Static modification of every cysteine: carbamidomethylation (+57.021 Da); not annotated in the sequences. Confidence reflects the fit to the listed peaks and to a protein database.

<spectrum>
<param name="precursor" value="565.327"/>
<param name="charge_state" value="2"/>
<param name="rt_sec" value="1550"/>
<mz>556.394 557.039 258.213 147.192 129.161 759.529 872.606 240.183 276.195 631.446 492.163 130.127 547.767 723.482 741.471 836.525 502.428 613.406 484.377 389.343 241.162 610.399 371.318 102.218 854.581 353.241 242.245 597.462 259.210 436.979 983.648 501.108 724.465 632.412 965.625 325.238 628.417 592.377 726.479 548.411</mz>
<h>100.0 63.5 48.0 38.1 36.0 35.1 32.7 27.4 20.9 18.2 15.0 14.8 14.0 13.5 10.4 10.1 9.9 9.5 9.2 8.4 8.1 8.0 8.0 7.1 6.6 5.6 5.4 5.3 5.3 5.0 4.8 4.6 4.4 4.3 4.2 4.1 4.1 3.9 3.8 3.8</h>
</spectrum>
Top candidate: EQIKELIEK, 0.60 / something unlisted, 0.40
Annotated peaks: none made

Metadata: Conditions of this sample: run type: standard. Fragment ions were generated by HCD. Sample: chemically synthesised peptides.